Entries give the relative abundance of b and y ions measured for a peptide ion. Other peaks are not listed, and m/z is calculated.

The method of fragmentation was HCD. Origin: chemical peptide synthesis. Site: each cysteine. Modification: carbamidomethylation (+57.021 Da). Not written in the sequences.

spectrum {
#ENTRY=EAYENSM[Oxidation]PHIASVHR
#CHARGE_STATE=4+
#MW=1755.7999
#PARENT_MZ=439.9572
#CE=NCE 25
458.7592 = 100 "y8 2+"
575.7929 = 39 "y10 2+"
632.8144 = 36 "y11 2+"
384.1977 = 20 "y10 3+"
569.3154 = 19 "y5"
422.2120 = 17 "y11 3+"
697.3357 = 16 "y12 2+"
532.2769 = 14 "y9 2+"
410.2328 = 13 "y7 2+"
498.2783 = 13 "y4"
519.5807 = 13 "y13 3+"
682.3995 = 11 "y6"
201.0870 = 8 "b2"
306.1752 = 6 "y8 3+"
312.1779 = 6 "y2"
916.5112 = 6 "y8"
175.1190 = 5 "y1"
465.2262 = 5 "y12 3+"
355.1870 = 4 "y9 3+"
341.7034 = 2 "y6 2+"
411.2463 = 2 "y3"
285.1613 = 1 "y5 2+"
}

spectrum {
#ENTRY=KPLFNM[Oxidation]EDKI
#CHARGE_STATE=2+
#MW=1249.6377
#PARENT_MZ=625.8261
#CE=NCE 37
260.1969 = 100 "y2"
912.4131 = 83 "y7"
226.1550 = 78 "b2"
1122.5499 = 78 "y9"
991.4553 = 72 "b8"
339.2391 = 61 "b3"
486.3075 = 56 "b4"
375.2238 = 50 "y3"
1025.4972 = 44 "y8"
600.3504 = 33 "b5"
765.3447 = 33 "y6"
561.7786 = 28 "y9 2+"
651.3018 = 28 "y5"
876.4284 = 28 "b7"
132.1019 = 22 "y1"
504.2664 = 17 "y4"
747.3858 = 11 "b6"
1119.5503 = 11 "b9"
}

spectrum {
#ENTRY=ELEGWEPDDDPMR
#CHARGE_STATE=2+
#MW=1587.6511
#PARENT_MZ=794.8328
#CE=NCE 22
845.3458 = 100 "y7"
974.3884 = 49 "y8"
744.3199 = 26 "b6"
615.2773 = 19 "b5"
1217.4891 = 18 "y10"
673.7695 = 10 "y11 2+"
243.1339 = 9 "b2"
372.1765 = 6 "b3"
403.2122 = 6 "y3"
1346.5317 = 5 "y11"
429.1980 = 4 "b4"
518.2391 = 4 "y4"
175.1190 = 3 "y1"
}

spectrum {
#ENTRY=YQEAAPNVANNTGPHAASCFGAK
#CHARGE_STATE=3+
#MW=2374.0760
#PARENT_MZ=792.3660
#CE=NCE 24
906.9260 = 100 "y18 2+"
292.1292 = 25 "b2"
1042.4844 = 25 "y21 2+"
942.4445 = 22 "y19 2+"
977.9631 = 15 "y20 2+"
563.2460 = 12 "b5"
421.1718 = 10 "b3"
492.2089 = 10 "b4"
751.8439 = 7 "y15 2+"
801.3781 = 3 "y16 2+"
716.3253 = 2 "y14 2+"
740.3396 = 2 "y7"
858.3995 = 2 "y17 2+"
1102.5099 = 2 "y11"
1045.4884 = 1 "y10"
1431.6434 = 1 "y14"
1502.6805 = 1 "y15"
}

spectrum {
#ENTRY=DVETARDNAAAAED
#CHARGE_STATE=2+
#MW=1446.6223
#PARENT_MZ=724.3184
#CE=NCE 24
557.7598 = 100 "b11 2+"
1114.5123 = 89 "b11"
1185.5494 = 71 "b12"
1043.4752 = 63 "b10"
522.2413 = 57 "b10 2+"
593.2784 = 56 "b12 2+"
263.0874 = 46 "y2"
334.1245 = 40 "y3"
972.4381 = 29 "b9"
657.7997 = 25 "b13 2+"
405.1616 = 24 "y4"
486.7227 = 20 "b9 2+"
215.1026 = 13 "b2"
476.1987 = 11 "y5"
901.4010 = 9 "b8"
1104.4916 = 9 "y11"
344.1452 = 7 "b3"
1233.5342 = 6 "y12"
672.3311 = 5 "b6"
1003.4439 = 5 "y10"
134.0448 = 4 "y1"
445.1929 = 4 "b4"
547.2358 = 3 "y6"
932.4068 = 3 "y9"
516.2300 = 2 "b5"
617.2708 = 2 "y12 2+"
787.3581 = 2 "b7"
}

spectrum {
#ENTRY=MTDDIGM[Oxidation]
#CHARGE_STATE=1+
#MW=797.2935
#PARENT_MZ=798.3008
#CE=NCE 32
463.1493 = 100 "b4"
223.0747 = 43 "y2"
233.0954 = 35 "b2"
166.0532 = 16 "y1"
348.1224 = 12 "b3"
336.1588 = 9 "y3"
576.2334 = 6 "b5"
}

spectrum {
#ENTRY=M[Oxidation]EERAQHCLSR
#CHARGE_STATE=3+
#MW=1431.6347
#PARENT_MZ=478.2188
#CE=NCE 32
535.2657 = 100 "y4"
578.7856 = 52 "y9 2+"
643.3069 = 49 "y10 2+"
375.2350 = 47 "y3"
336.6660 = 32 "y5 2+"
175.1190 = 31 "y1"
672.3246 = 30 "y5"
761.3246 = 25 "b6"
514.2643 = 18 "y8 2+"
262.1510 = 14 "y2"
449.6954 = 8 "b7 2+"
277.0853 = 5 "b2"
381.1660 = 5 "b6 2+"
633.2661 = 5 "b5"
529.7108 = 3 "b8 2+"
562.2290 = 3 "b4"
871.4203 = 3 "y7"
898.3836 = 3 "b7"
268.1365 = 2 "y4 2+"
}

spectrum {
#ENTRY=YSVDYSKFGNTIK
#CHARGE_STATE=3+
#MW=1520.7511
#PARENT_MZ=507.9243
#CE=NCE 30
679.8512 = 100 "y12 2+"
636.3351 = 65 "y11 2+"
586.8010 = 50 "y10 2+"
679.3774 = 35 "y6"
529.2875 = 33 "y9 2+"
251.1026 = 31 "b2"
147.1128 = 26 "y1"
894.5043 = 22 "y8"
532.3090 = 17 "y5"
1172.5946 = 15 "y10"
807.4723 = 12 "y7"
447.7558 = 9 "y8 2+"
260.1969 = 8 "y2"
1057.5676 = 7 "y9"
465.1980 = 5 "b4"
404.2398 = 3 "y7 2+"
581.2642 = 2 "b10 2+"
340.1923 = 1 "y6 2+"
}

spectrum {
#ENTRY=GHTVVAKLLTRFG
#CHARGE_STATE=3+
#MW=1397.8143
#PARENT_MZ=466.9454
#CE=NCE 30
593.3406 = 100 "y5"
706.4246 = 71 "y6"
195.0876 = 62 "b2"
480.2565 = 45 "y4"
602.8743 = 30 "y11 2+"
296.1353 = 22 "b3"
494.2722 = 20 "b5"
565.3093 = 20 "b6"
395.2037 = 15 "b4"
417.7634 = 11 "y7 2+"
905.5567 = 11 "y8"
834.5196 = 10 "y7"
502.8162 = 9 "y9 2+"
552.3504 = 8 "y10 2+"
403.7478 = 7 "b8 2+"
453.2820 = 7 "y8 2+"
353.7159 = 5 "y6 2+"
379.2088 = 4 "y3"
693.4042 = 4 "b7"
1004.6251 = 4 "y9"
347.2057 = 2 "b7 2+"
}

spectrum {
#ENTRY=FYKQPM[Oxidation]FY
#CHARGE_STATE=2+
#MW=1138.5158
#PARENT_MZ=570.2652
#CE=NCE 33
573.2377 = 100 "y4"
567.2925 = 45 "b4"
829.3913 = 41 "y6"
182.0812 = 37 "y1"
329.1496 = 37 "y2"
811.3807 = 18 "b6"
406.1940 = 17 "b6 2+"
311.1390 = 16 "b2"
284.1499 = 14 "b4 2+"
332.6763 = 13 "b5 2+"
992.4546 = 13 "y7"
476.1850 = 10 "y3"
439.2340 = 8 "b3"
701.2963 = 3 "y5"
958.4492 = 3 "b7"
479.7282 = 1 "b7 2+"
}

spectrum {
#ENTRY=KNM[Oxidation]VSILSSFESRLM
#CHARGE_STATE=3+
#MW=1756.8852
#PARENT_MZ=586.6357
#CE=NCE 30
689.3651 = 100 "b6"
635.3181 = 91 "y5"
506.2755 = 63 "y4"
956.4506 = 58 "y8"
150.0583 = 49 "y1"
782.3865 = 46 "y6"
869.4186 = 37 "y7"
576.2810 = 20 "b5"
802.4492 = 20 "b7"
748.3823 = 18 "b13 2+"
391.6969 = 16 "y6 2+"
263.1424 = 15 "y2"
401.7282 = 15 "b7 2+"
804.9243 = 14 "b14 2+"
419.2435 = 12 "y3"
489.2490 = 12 "b4"
445.2442 = 11 "b8 2+"
288.6441 = 9 "b5 2+"
976.5132 = 9 "b9"
758.3809 = 8 "y13 2+"
889.4811 = 8 "b8"
562.2944 = 5 "b10 2+"
815.4024 = 5 "y14 2+"
}

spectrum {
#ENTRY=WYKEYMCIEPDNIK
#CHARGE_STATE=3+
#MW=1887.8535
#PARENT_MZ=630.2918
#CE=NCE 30
586.3195 = 100 "y5"
715.3621 = 41 "y6"
828.4462 = 26 "y7"
770.3508 = 17 "b5"
988.4768 = 17 "y8"
293.6634 = 12 "y5 2+"
374.2398 = 12 "y3"
901.3913 = 12 "b6"
1061.4220 = 11 "b7"
147.1128 = 8 "y1"
451.1993 = 7 "b6 2+"
851.8944 = 6 "y13 2+"
260.1969 = 5 "y2"
489.2667 = 5 "y4"
350.1499 = 4 "b2"
531.2146 = 4 "b7 2+"
607.2875 = 4 "b4"
494.7420 = 3 "y8 2+"
1119.5173 = 3 "y9"
1174.5060 = 3 "b8"
1282.5806 = 3 "y10"
}

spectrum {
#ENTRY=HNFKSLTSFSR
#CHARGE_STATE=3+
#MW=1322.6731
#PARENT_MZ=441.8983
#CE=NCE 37
597.2991 = 100 "y5"
252.1091 = 96 "b2"
496.2514 = 96 "y4"
175.1190 = 41 "y1"
409.2194 = 35 "y3"
399.1775 = 31 "b3"
797.4152 = 27 "y7"
262.1510 = 21 "y2"
710.3832 = 17 "y6"
307.6559 = 15 "b5 2+"
299.1532 = 9 "y5 2+"
527.2725 = 7 "b4"
925.5101 = 4 "y8"
614.3045 = 3 "b5"
264.1399 = 2 "b4 2+"
364.1979 = 2 "b6 2+"
463.2587 = 2 "y8 2+"
}

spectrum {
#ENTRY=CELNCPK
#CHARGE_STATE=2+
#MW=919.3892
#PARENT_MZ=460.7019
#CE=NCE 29
631.3232 = 100 "y5"
244.1656 = 57 "y2"
290.0805 = 52 "b2"
518.2391 = 48 "y4"
760.3658 = 33 "y6"
404.1962 = 31 "y3"
147.1128 = 12 "y1"
403.1646 = 10 "b3"
517.2075 = 6 "b4"
316.1653 = 3 "y5 2+"
677.2382 = 2 "b5"
}